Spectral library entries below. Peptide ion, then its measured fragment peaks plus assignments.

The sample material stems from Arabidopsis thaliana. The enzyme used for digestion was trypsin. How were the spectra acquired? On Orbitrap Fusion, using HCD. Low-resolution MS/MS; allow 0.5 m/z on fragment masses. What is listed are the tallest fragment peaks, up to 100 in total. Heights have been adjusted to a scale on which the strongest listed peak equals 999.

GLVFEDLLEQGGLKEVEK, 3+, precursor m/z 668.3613
<peaks>
  [211.06,91]
  [215.13,106]
  [219.25,210]
  [225.21,107]
  [228.12,98]
  [229.14,89]
  [240.30,82]
  [246.31,78]
  [247.08,85]
  [249.13,112]
  [258.15,107] = y2-18
  [260.24,64]
  [270.16,185] = b3
  [276.22,138] = y2
  [277.24,168]
  [300.21,115]
  [356.19,75]
  [358.18,185]
  [375.24,69] = y3
  [392.19,179]
  [401.33,77]
  [413.28,105]
  [424.28,145]
  [447.32,81]
  [456.26,93]
  [471.37,78]
  [474.32,70]
  [477.20,81]
  [478.31,63]
  [485.70,78]
  [486.30,75] = y4-18
  [504.24,141] = y4
  [505.55,203]
  [509.26,65]
  [512.44,72]
  [538.27,62]
  [545.31,64]
  [550.44,72]
  [551.28,97]
  [555.37,201]
  [556.22,73]
  [559.18,156] = y10(2+)
  [567.72,64]
  [573.18,82] = b10(2+)
  [575.64,75]
  [582.56,89]
  [611.73,76]
  [614.27,63]
  [615.48,109] = y11(2+) or y5-17
  [616.33,150]
  [624.58,86]
  [632.58,88] = y5
  [633.69,147]
  [634.65,138]
  [640.45,67]
  [651.53,68]
  [670.62,68]
  [672.17,204] = y12(2+)
  [672.85,106]
  [694.43,73]
  [729.46,469] = y13(2+)
  [730.04,199]
  [742.45,81]
  [757.95,71]
  [758.48,70]
  [758.91,79]
  [785.17,210]
  [785.92,315]
  [786.83,779]
  [794.00,199] = y14(2+)
  [794.47,447]
  [794.99,88]
  [822.75,111]
  [830.03,100]
  [842.74,103]
  [845.54,69]
  [849.96,72]
  [859.62,371] = y8
  [860.64,214] = y8 isotope
  [861.35,74]
  [867.79,999] = y15(2+)
  [868.67,252]
  [871.53,79]
  [879.09,67]
  [893.49,68]
  [908.55,66]
  [917.07,145] = y16(2+)
  [917.93,364]
  [925.53,68]
  [970.70,154]
  [971.86,86]
  [987.74,102] = y9
  [988.84,207]
  [989.90,66]
  [1116.71,281] = y10
  [1117.70,239] = y10 isotope
  [1118.61,105]
  [1229.76,154] = y11
  [1230.85,127] = y11 isotope
  [1231.94,92]
</peaks>
Estimated confidence: 99%

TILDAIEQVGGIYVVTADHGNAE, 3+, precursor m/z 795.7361
<peaks>
  [201.11,134]
  [215.20,306] = b2
  [219.15,126] = y2
  [229.14,218]
  [235.18,159]
  [243.07,110]
  [244.22,339]
  [257.17,122]
  [258.11,115]
  [263.13,139]
  [300.24,103]
  [313.24,639]
  [342.17,156]
  [355.27,134]
  [369.38,101]
  [372.30,142] = y4-18
  [383.14,155]
  [384.24,234]
  [385.23,137]
  [413.25,141]
  [441.36,242]
  [443.36,125] = b4
  [484.26,103]
  [490.17,105]
  [496.31,253]
  [497.30,110]
  [510.28,100]
  [514.27,165] = b5
  [515.09,108]
  [524.31,114]
  [527.20,208] = y5
  [538.46,100]
  [541.38,110]
  [552.30,103]
  [567.89,103]
  [576.40,319]
  [577.28,113]
  [581.13,101]
  [596.48,133]
  [597.34,114]
  [609.39,148]
  [625.44,130]
  [626.36,227]
  [628.39,148]
  [642.32,191] = y6
  [643.55,102]
  [644.49,100]
  [653.48,140]
  [667.42,124]
  [670.14,202]
  [680.07,143]
  [695.38,121]
  [696.38,163]
  [697.47,102]
  [698.33,114]
  [713.34,226] = y7
  [715.52,136]
  [717.34,103]
  [723.45,228]
  [724.43,148]
  [725.44,103]
  [738.37,120]
  [757.37,115]
  [769.38,107]
  [778.44,106]
  [779.53,112]
  [781.46,136]
  [784.56,102]
  [787.04,120]
  [798.40,141]
  [814.46,494] = y8
  [815.44,319] = y8 isotope
  [816.64,171]
  [865.58,108]
  [870.52,142]
  [883.68,120]
  [884.60,178] = b8
  [895.54,127] = y9-18
  [896.54,156]
  [913.57,597] = y9
  [914.56,310] = y9 isotope
  [916.34,100]
  [967.73,493]
  [983.61,119] = b9
  [984.60,145]
  [996.62,142]
  [1012.68,228] = y10 or a10
  [1013.62,174]
  [1024.72,999]
  [1097.71,174] = b11
  [1098.75,123] = b11 isotope
  [1135.70,102]
  [1159.81,137]
  [1175.73,307] = y11
  [1176.74,201] = y11 isotope
  [1177.57,117]
  [1192.88,114]
  [1209.79,182]
  [1210.85,121]
  [1211.89,108]
</peaks>
Estimated confidence: 99%

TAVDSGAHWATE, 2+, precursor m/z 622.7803
<peaks>
  [215.04,105]
  [217.13,90]
  [227.14,117]
  [231.11,110]
  [233.18,201]
  [249.17,295] = y2
  [258.12,117]
  [260.23,77]
  [261.19,163]
  [272.19,127] = b3
  [275.14,75]
  [276.02,91]
  [280.16,91]
  [286.28,80]
  [294.41,74]
  [324.20,89]
  [344.07,79]
  [353.22,103]
  [383.19,76]
  [385.14,75]
  [395.29,103]
  [412.17,75]
  [414.37,92]
  [436.34,87]
  [452.34,106]
  [463.25,80]
  [467.19,79]
  [468.23,218]
  [469.16,103]
  [471.07,80]
  [472.29,81]
  [477.64,86]
  [478.41,93]
  [488.17,91]
  [490.59,78]
  [496.07,79]
  [498.13,73]
  [507.42,325]
  [511.49,123]
  [519.47,182]
  [523.34,84]
  [530.18,103]
  [539.31,999]
  [540.30,116]
  [540.79,99]
  [550.23,116]
  [554.36,97]
  [562.24,94]
  [567.29,211]
  [568.62,158]
  [594.50,265]
  [605.37,90]
  [610.36,129]
  [614.06,96] = precursor-18(2+)
  [626.37,157]
  [643.41,205] = y5
  [654.47,233]
  [711.42,93]
  [723.50,127]
  [725.48,318]
  [726.39,93]
  [728.47,140]
  [734.43,90]
  [739.43,99] = b8
  [753.44,165]
  [771.59,108] = y7
  [773.48,96]
  [798.52,81]
  [808.51,135]
  [810.52,175]
  [813.53,88]
  [824.51,286]
  [825.46,134]
  [826.46,162]
  [827.41,112]
  [833.58,162]
  [850.53,134]
  [858.58,316] = y8
  [859.65,100] = y8 isotope
  [867.61,380]
  [907.56,89] = b9-18
  [908.55,75]
  [914.57,75]
  [916.70,101]
  [921.60,123]
  [925.63,166] = b9
  [926.60,85] = b9 isotope
  [938.64,123]
  [955.61,139]
  [973.70,559] = y9
  [974.64,211] = y9 isotope
  [985.69,97]
  [996.68,109] = b10
  [997.55,112]
  [1013.80,140]
  [1054.67,102]
  [1072.70,410] = y10
  [1073.67,199] = y10 isotope
  [1077.72,149]
  [1143.75,73] = y11
</peaks>
Estimated confidence: 99%